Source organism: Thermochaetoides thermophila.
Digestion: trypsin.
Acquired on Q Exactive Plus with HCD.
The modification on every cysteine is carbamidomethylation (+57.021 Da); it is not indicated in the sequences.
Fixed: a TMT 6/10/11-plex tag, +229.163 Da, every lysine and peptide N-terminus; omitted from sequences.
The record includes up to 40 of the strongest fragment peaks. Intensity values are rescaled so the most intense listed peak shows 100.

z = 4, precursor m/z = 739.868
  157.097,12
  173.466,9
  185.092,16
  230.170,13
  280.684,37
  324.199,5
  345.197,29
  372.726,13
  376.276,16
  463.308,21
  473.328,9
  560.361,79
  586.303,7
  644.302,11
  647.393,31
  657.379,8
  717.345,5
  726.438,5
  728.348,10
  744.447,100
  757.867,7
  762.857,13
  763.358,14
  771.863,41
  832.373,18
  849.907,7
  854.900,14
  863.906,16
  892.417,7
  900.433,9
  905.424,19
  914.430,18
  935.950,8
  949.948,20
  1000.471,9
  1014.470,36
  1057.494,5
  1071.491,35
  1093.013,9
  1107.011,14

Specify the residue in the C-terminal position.
It is lysine (K).

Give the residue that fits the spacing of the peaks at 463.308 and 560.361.
A gap of 97.053 fits proline (P), residue mass 97.053.

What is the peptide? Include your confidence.
DPSGMDGNQRPASPSTAENAPSPSK
Assignment confidence: 0.99

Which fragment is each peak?
  376.28 y1+
  463.31 y2+
  560.36 y3+
  280.68 y3++
  647.39 y4+
  324.20 y4++
  744.45 y5+
  372.73 y5++
  345.20 b1+
  586.30 b4+
  717.35 b5+
  832.37 b6+
  644.30 b10++
  728.35 b12++
  771.86 b13++
  863.91 b15++
  914.43 b16++
  949.95 b17++
  1014.47 b18++
  1071.49 b19++
  1107.01 b20++
  726.44 y5-H2O+
  762.86 b13-H2O++
  854.90 b15-H2O++
  905.42 b16-H2O++
  157.10 int(PS-CO)
  185.09 int(PS)
  230.17 cleaved tag
  763.36 b13-H2O++ isotope

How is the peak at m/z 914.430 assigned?
That's b16++ at m/z 914.430, in other words the first 16 residues (DPSGMDGNQRPASPST), charge 2+.

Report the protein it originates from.
LisH domain-containing protein (CTHT_0047260, G0S9V0, Chaetomium thermophilum), residues 246 to 270.

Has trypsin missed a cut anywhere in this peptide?
No missed sites.